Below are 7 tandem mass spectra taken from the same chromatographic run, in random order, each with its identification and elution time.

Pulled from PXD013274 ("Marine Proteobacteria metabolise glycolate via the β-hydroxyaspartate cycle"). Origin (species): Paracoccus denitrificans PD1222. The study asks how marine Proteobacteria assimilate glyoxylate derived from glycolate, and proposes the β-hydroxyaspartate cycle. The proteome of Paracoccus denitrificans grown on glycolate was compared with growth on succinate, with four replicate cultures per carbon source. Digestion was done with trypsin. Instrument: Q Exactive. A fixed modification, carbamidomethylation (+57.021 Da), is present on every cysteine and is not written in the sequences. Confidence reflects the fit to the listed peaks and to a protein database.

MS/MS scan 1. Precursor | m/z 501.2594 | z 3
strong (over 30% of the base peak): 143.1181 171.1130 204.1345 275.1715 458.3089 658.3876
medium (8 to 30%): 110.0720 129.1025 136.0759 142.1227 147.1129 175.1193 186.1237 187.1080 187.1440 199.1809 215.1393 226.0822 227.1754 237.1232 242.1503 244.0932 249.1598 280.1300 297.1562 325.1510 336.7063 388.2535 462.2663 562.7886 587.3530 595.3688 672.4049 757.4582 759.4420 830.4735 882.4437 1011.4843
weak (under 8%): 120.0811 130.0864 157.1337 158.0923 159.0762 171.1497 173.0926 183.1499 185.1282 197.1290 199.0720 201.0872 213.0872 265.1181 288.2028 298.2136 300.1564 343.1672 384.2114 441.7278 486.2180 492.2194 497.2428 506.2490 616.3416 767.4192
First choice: ITYLEDGDHAVIR (high)
Interpreted peaks: 110.0720 -> H immonium | 136.0759 -> Y immonium | 158.0923 -> y1-NH3 | 175.1193 -> y1 | 187.1440 -> a2 | 197.1290 -> b2-H2O | 215.1393 -> b2 | 288.2028 -> y2 | 384.2114 -> y7 2+ | 441.7278 -> y8 2+ | 458.3089 -> y4 | 497.2428 -> y9-H2O 2+ | 506.2490 -> y9 2+ | 562.7886 -> y10 2+ | 595.3688 -> y5 | 767.4192 -> y7 | 882.4437 -> y8 | 1011.4843 -> y9
Retention time: 45.9 min

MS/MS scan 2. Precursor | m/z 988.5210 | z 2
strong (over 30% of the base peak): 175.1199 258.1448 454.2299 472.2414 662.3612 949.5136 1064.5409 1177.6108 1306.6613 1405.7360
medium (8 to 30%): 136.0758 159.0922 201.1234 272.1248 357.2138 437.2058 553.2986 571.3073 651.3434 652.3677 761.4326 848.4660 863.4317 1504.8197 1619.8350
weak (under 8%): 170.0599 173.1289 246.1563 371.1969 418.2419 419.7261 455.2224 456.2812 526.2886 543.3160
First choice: SLGVDVVELDTSVPFTAAR (high)
Interpreted peaks: 173.1289 -> a2 | 175.1199 -> y1 | 201.1234 -> b2 | 246.1563 -> y2 | 258.1448 -> b3 | 272.1248 -> internal GVD | 357.2138 -> b4 | 418.2419 -> y4 | 454.2299 -> b5-H2O | 472.2414 -> b5 | 543.3160 -> a6 | 553.2986 -> b6-H2O | 571.3073 -> b6 | 652.3677 -> b7-H2O | 662.3612 -> y6 | 761.4326 -> y7 | 848.4660 -> y8 | 949.5136 -> y9 | 1064.5409 -> y10 | 1177.6108 -> y11 | 1306.6613 -> y12 | 1405.7360 -> y13 | 1504.8197 -> y14 | 1619.8350 -> y15
Retention time: 105.4 min

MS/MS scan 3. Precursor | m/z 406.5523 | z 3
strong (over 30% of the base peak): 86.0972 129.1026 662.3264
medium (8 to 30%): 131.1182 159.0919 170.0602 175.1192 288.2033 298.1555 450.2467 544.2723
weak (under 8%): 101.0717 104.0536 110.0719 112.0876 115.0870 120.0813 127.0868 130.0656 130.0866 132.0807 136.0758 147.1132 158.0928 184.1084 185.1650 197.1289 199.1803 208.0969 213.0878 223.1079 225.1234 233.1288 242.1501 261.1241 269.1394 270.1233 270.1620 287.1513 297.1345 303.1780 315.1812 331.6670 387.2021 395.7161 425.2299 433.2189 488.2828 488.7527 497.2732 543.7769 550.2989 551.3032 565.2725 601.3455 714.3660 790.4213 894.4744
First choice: LQWKPDFGAR (high)
Interpreted peaks: 86.0972 -> L/I immonium | 101.0717 -> Q immonium | 112.0876 -> R-NH3 immonium | 120.0813 -> F immonium | 158.0928 -> y1-NH3 | 159.0919 -> W immonium | 175.1192 -> y1 | 213.0878 -> internal PD | 225.1234 -> b2-NH3 | 242.1501 -> b2 | 303.1780 -> y3 | 315.1812 -> internal WK | 331.6670 -> y6 2+ | 387.2021 -> y7-NH3 2+ | 395.7161 -> y7 2+ | 433.2189 -> y4-NH3 | 450.2467 -> y4 | 488.7527 -> y8 2+ | 543.7769 -> y9-H2O 2+ | 544.2723 -> y9-NH3 2+ | 565.2725 -> y5 | 662.3264 -> y6 | 790.4213 -> y7
Retention time: 53.1 min

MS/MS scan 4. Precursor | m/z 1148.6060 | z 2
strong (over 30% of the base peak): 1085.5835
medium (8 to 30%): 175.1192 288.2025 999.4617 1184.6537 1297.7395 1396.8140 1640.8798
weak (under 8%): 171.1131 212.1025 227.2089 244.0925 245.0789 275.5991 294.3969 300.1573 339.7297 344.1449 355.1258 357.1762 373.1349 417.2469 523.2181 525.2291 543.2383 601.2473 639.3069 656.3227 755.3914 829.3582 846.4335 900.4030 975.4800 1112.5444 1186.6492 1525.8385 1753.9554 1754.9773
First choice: GIEDQIDEVLVPTEEVIEIR (fairly high)
Interpreted peaks: 171.1131 -> b2 | 175.1192 -> y1 | 244.0925 -> internal DQ | 245.0789 -> internal ED | 288.2025 -> y2 | 300.1573 -> b3 | 344.1449 -> internal DEV | 355.1258 -> internal EDQ-H2O | 357.1762 -> internal DQI | 373.1349 -> internal EDQ | 417.2469 -> y3 | 525.2291 -> b5-H2O | 543.2383 -> b5 | 639.3069 -> b6-NH3 | 656.3227 -> b6 | 900.4030 -> b8 | 999.4617 -> b9 | 1085.5835 -> y9 | 1112.5444 -> b10 | 1184.6537 -> y10 | 1297.7395 -> y11 | 1396.8140 -> y12 | 1525.8385 -> y13 | 1640.8798 -> y14 | 1753.9554 -> y15
Retention time: 126.5 min

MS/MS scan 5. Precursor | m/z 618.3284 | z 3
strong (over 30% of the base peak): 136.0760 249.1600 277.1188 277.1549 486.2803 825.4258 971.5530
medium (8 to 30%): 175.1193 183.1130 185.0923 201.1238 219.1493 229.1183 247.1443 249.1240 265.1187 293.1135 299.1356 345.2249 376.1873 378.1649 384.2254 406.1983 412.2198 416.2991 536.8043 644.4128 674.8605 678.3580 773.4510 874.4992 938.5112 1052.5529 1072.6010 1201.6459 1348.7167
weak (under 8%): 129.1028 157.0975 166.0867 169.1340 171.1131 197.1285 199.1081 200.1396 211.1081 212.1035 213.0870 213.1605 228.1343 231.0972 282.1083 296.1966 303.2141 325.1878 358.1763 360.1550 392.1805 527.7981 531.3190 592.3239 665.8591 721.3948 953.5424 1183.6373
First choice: LYEVFETPTELDLKR (high)
Interpreted peaks: 136.0760 -> Y immonium | 171.1131 -> internal TP-CO | 175.1193 -> y1 | 199.1081 -> internal TP | 200.1396 -> y3-NH3 2+ | 201.1238 -> internal EV-CO | 211.1081 -> internal EV-H2O | 213.0870 -> internal ET-H2O | 219.1493 -> internal VF-CO | 229.1183 -> internal EV | 231.0972 -> internal ET | 247.1443 -> internal VF | 249.1240 -> internal FE-CO | 249.1600 -> a2 | 265.1187 -> internal YE-CO | 277.1188 -> internal FE | 277.1549 -> b2 | 293.1135 -> internal YE | 303.2141 -> y2 | 358.1763 -> internal EVF-H2O | 360.1550 -> internal FET-H2O | 376.1873 -> internal EVF | 378.1649 -> internal FET | 392.1805 -> internal YEV | 406.1983 -> b3 | 416.2991 -> y3 | 486.2803 -> y8 2+ | 527.7981 -> y9-H2O 2+ | 536.8043 -> y9 2+ | 592.3239 -> y10-H2O 2+ | 644.4128 -> y5 | 665.8591 -> y11-H2O 2+ | 674.8605 -> y11 2+ | 773.4510 -> y6 | 874.4992 -> y7 | 953.5424 -> y8-H2O | 971.5530 -> y8 | 1072.6010 -> y9 | 1183.6373 -> y10-H2O | 1201.6459 -> y10 | 1348.7167 -> y11
Retention time: 82.2 min

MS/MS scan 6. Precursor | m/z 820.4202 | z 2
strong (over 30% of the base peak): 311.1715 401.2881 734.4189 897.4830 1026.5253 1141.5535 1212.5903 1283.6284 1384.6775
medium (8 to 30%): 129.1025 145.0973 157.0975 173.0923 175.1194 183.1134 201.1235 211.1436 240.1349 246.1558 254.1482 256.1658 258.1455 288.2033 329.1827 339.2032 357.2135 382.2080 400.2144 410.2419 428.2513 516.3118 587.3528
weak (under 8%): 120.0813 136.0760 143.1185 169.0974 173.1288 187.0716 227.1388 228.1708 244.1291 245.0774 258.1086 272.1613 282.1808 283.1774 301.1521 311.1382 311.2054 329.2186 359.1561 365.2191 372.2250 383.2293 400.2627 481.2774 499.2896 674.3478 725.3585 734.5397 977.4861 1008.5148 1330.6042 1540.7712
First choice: VGVTAADEYFADILR (high)
Interpreted peaks: 120.0813 -> F immonium | 129.1025 -> a2 | 136.0760 -> Y immonium | 145.0973 -> internal TA-CO | 157.0975 -> b2 | 173.0923 -> internal TA | 173.1288 -> internal VT-CO | 175.1194 -> y1 | 183.1134 -> internal VT-H2O | 187.0716 -> internal AD | 201.1235 -> internal VT | 228.1708 -> a3 | 240.1349 -> internal GVT-H2O | 244.1291 -> internal TAA | 245.0774 -> internal DE | 254.1482 -> internal VTA-H2O | 256.1658 -> b3 | 258.1086 -> internal AAD | 258.1455 -> internal GVT | 272.1613 -> internal VTA | 288.2033 -> y2 | 311.1382 -> internal YF | 329.1827 -> internal GVTA | 329.2186 -> a4 | 339.2032 -> b4-H2O | 357.2135 -> b4 | 359.1561 -> internal TAAD | 401.2881 -> y3 | 410.2419 -> b5-H2O | 428.2513 -> b5 | 481.2774 -> b6-H2O | 499.2896 -> b6 | 516.3118 -> y4 | 587.3528 -> y5 | 734.4189 -> y6 | 897.4830 -> y7 | 1008.5148 -> y8-H2O | 1026.5253 -> y8 | 1141.5535 -> y9 | 1212.5903 -> y10 | 1283.6284 -> y11 | 1384.6775 -> y12 | 1540.7712 -> y14
Retention time: 108.5 min

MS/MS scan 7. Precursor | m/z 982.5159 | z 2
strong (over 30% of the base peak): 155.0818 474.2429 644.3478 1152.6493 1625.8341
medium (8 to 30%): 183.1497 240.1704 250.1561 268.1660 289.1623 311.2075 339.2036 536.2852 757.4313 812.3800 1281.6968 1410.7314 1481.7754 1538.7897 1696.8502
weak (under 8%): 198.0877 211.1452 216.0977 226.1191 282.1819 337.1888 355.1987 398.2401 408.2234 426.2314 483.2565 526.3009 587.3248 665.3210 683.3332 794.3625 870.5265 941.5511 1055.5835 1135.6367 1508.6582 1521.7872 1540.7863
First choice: GPIASGAEEPNALLGLGQGGR (high)
Interpreted peaks: 155.0818 -> b2 | 183.1497 -> internal PI-CO | 198.0877 -> internal ASG-H2O | 211.1452 -> internal PI | 216.0977 -> internal ASG | 240.1704 -> a3 | 250.1561 -> b3-H2O | 268.1660 -> b3 | 282.1819 -> internal PIA | 289.1623 -> y3 | 311.2075 -> a4 | 339.2036 -> b4 | 398.2401 -> a5 | 408.2234 -> b5-H2O | 426.2314 -> b5 | 474.2429 -> y5 | 483.2565 -> b6 | 536.2852 -> b7-H2O | 587.3248 -> y6 | 644.3478 -> y7 | 665.3210 -> b8-H2O | 683.3332 -> b8 | 757.4313 -> y8 | 794.3625 -> b9-H2O | 812.3800 -> b9 | 870.5265 -> y9 | 941.5511 -> y10 | 1055.5835 -> y11 | 1135.6367 -> y12-NH3 | 1152.6493 -> y12 | 1281.6968 -> y13 | 1410.7314 -> y14 | 1481.7754 -> y15 | 1521.7872 -> y16-NH3 | 1538.7897 -> y16 | 1625.8341 -> y17 | 1696.8502 -> y18
Retention time: 77.9 min